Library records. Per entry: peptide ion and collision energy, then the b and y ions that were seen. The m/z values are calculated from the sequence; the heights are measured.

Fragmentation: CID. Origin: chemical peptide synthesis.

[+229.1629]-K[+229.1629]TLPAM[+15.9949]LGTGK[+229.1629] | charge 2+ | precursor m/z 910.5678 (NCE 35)
587.428;5000 "b1"
591.366;2500 "y4"
688.476;2500 "b2"
801.560;10000 "b3"
1019.576;5000 "y8"

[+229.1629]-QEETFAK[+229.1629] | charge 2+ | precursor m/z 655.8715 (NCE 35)
358.229;4900 "b1"
376.276;8198 "y1"
412.739;200 "y5 2+"
447.313;4900 "y2"
477.261;300 "y6 2+"
487.271;7998 "b2"
594.381;5000 "y3"
616.314;8301 "b3"
695.429;9902 "y4"
717.362;2900 "b4"
824.472;8901 "y5"
864.430;4800 "b5"
935.467;7900 "b6"
953.514;10000 "y6"

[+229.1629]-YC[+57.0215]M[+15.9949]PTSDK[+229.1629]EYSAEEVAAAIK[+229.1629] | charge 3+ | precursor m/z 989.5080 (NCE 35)
376.276;2500 "y1"
489.360;1666 "y2"
553.264;833 "b2"
560.397;2500 "y3"
631.434;2500 "y4"
702.471;3333 "y5"
793.883;833 "b9 2+"
801.540;2500 "y6"
875.415;1666 "b10 2+"
918.931;833 "b11 2+"
930.582;2500 "y7"
934.032;10000 "y13 2+"
954.450;1666 "b12 2+"
1018.971;833 "b13 2+"
1059.625;833 "y8"
1083.492;4167 "b14 2+"
1100.459;4167 "b7"
1130.662;833 "y9"
1133.026;3333 "b15 2+"
1134.112;3333 "y17 2+"
1168.545;3333 "b16 2+"
1204.063;2500 "b17 2+"
1207.630;2500 "y18 2+"
1217.694;833 "y10"
1239.582;2500 "b18 2+"
1296.124;1666 "b19 2+"
1380.757;833 "y11"

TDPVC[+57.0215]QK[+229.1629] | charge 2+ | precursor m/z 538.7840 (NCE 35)
376.276;500 "y1"
413.203;400 "b4"
430.747;10000 "y5 2+"
488.260;100 "y6 2+"
504.334;500 "y2"
573.234;400 "b5"
664.365;1100 "y3"
701.292;300 "b6"
860.486;200 "y5"

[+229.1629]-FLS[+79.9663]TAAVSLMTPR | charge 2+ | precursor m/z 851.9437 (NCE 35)
704.376;100 "y6"
758.369;700 "b4"
803.444;10000 "y7"
829.406;400 "b5"
1046.566;200 "y10"

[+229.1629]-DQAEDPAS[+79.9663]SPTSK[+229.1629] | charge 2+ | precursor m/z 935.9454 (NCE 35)
345.197;500 "b1"
376.276;400 "y1"
463.308;100 "y2"
473.256;1200 "b2"
544.293;200 "b3"
564.355;100 "y3"
661.408;1000 "y4"
673.335;800 "b4"
748.440;1801 "y5"
788.362;10000 "b5"
885.415;200 "b6"
915.439;300 "y6"
956.452;400 "b7"
986.476;2300 "y7"
1083.528;3301 "y8"
1198.555;200 "y9"
1398.635;500 "y11"

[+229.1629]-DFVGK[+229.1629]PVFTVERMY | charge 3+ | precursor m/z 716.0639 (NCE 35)
299.636;145 "y4 2+"
313.122;580 "y2"
345.197;3188 "b1"
469.223;2174 "y3"
473.229;290 "y7 2+"
492.266;1740 "b2"
503.310;7827 "b5 2+"
551.837;1160 "b6 2+"
571.289;2029 "y9 2+"
591.334;2029 "b3"
598.265;1014 "y4"
601.371;5361 "b7 2+"
648.355;1160 "b4"
674.905;3479 "b8 2+"
697.334;1884 "y5"
725.429;3333 "b9 2+"
749.918;724 "y10 2+"
774.963;3044 "b10 2+"
778.429;3044 "y11 2+"
798.381;1594 "y6"
827.963;4348 "y12 2+"
839.484;4927 "b11 2+"
901.497;10000 "y13 2+"
917.535;145 "b12 2+"
945.450;1884 "y7"
983.055;290 "b13 2+"
1005.613;1014 "b5"
1044.518;290 "y8"
1141.571;4927 "y9"
1201.734;1160 "b7"
1834.063;145 "b12"

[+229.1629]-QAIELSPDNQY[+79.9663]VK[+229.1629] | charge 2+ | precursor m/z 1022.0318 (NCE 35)
358.229;1899 "b1"
376.276;3401 "y1"
429.266;2900 "b2"
475.344;1000 "y2"
542.350;3701 "b3"
586.781;200 "y7 2+"
630.297;200 "y8 2+"
671.393;7798 "b4"
686.839;100 "y9 2+"
718.374;900 "y3"
784.477;7500 "b5"
807.903;100 "y11 2+"
843.421;500 "y12 2+"
846.432;200 "y4"
871.509;10000 "b6"
960.475;9199 "y5"
968.561;1600 "b7"
1075.502;2800 "y6"
1083.588;7402 "b8"
1172.555;8799 "y7"
1197.631;900 "b9"
1259.587;4099 "y8"
1325.690;700 "b10"
1372.671;3101 "y9"
1501.714;800 "y10"
1568.719;600 "b11"
1614.798;1000 "y11"
1667.788;2400 "b12"
1685.835;1200 "y12"

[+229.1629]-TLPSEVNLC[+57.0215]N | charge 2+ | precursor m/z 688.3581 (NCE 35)
293.091;4894 "y2"
331.218;532 "b1"
406.175;1703 "y3"
444.302;5849 "b2"
520.218;5106 "y4"
541.355;426 "b3"
619.287;1596 "y5"
628.387;745 "b4"
748.329;532 "y6"
757.429;2127 "b5"
835.361;213 "y7"
856.498;8083 "b6"
932.414;4574 "y8"
970.541;3192 "b7"
1045.498;638 "y9"
1083.625;10000 "b8"
1243.655;532 "b9"

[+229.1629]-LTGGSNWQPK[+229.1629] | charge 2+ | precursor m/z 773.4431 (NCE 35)
343.254;1100 "b1"
376.276;1300 "y1"
444.302;800 "b2"
473.328;10000 "y2"
501.323;400 "b3"
558.345;300 "b4"
601.387;700 "y3"
602.320;200 "y9 2+"
645.377;500 "b5"
759.420;1400 "b6"
787.466;500 "y4"
901.509;600 "y5"
945.499;2100 "b7"
988.541;300 "y6"
1045.563;1700 "y7"
1073.558;9399 "b8"
1102.584;1300 "y8"
1170.610;300 "b9"
1203.632;2200 "y9"